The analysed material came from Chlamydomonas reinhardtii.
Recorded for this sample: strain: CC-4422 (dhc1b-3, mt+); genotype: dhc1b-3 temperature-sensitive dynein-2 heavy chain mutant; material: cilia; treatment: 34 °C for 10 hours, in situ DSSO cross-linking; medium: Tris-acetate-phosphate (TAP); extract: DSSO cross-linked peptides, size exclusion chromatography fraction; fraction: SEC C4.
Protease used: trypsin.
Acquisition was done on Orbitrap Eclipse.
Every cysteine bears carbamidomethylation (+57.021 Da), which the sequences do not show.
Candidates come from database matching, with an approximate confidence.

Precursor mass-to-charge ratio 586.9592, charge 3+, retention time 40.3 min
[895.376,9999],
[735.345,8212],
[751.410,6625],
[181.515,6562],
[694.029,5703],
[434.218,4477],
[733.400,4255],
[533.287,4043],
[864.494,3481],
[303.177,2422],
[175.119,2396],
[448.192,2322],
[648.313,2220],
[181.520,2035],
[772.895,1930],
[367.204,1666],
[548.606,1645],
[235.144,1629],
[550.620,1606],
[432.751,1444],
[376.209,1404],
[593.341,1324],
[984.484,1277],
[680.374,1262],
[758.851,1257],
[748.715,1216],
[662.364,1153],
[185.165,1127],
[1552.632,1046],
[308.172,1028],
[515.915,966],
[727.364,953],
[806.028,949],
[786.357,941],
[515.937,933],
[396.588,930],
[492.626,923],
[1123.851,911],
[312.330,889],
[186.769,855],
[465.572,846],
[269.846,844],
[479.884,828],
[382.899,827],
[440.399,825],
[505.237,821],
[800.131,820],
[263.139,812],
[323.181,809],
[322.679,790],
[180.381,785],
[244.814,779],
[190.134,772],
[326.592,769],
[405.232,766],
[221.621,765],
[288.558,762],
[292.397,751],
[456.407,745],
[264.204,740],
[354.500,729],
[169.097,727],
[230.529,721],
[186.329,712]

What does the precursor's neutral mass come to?
By the relation M = (m/z − 1.00728) × 3, M is 1757.856 Da.

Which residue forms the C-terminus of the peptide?
R = arginine.

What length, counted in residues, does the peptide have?
17 amino acid residues.

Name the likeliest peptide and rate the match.
GHLIATSALCSDVMGAR
Certainty: 99%

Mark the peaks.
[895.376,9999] y8,
[735.345,8212] y7,
[751.410,6625] b8,
[181.515,6562] unknown,
[694.029,5703] unknown,
[434.218,4477] y4,
[733.400,4255] b8-H2O,
[533.287,4043] y5,
[864.494,3481] b9,
[303.177,2422] y3,
[175.119,2396] y1,
[448.192,2322] y8^2,
[648.313,2220] y6,
[181.520,2035] unknown,
[772.895,1930] unknown,
[367.204,1666] b8-H2O^2,
[548.606,1645] unknown,
[235.144,1629] unknown,
[550.620,1606] unknown,
[432.751,1444] b9^2,
[376.209,1404] b8^2,
[593.341,1324] b6,
[984.484,1277] unknown,
[680.374,1262] b7,
[758.851,1257] unknown,
[748.715,1216] unknown,
[662.364,1153] b7-H2O,
[185.165,1127] unknown,
[1552.632,1046] unknown,
[308.172,1028] b3,
[515.915,966] unknown,
[727.364,953] unknown,
[806.028,949] unknown,
[786.357,941] unknown,
[515.937,933] unknown,
[396.588,930] unknown,
[492.626,923] unknown,
[1123.851,911] unknown,
[312.330,889] unknown,
[186.769,855] unknown,
[465.572,846] unknown,
[269.846,844] unknown,
[479.884,828] unknown,
[382.899,827] unknown,
[440.399,825] unknown,
[505.237,821] unknown,
[800.131,820] unknown,
[263.139,812] unknown,
[323.181,809] unknown,
[322.679,790] unknown,
[180.381,785] unknown,
[244.814,779] unknown,
[190.134,772] unknown,
[326.592,769] unknown,
[405.232,766] unknown,
[221.621,765] unknown,
[288.558,762] unknown,
[292.397,751] unknown,
[456.407,745] unknown,
[264.204,740] unknown,
[354.500,729] unknown,
[169.097,727] unknown,
[230.529,721] unknown,
[186.329,712] unknown

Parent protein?
F-box domain-containing protein (CHLRE_10g463250v5, A0A2K3DC18), residues 637 to 653.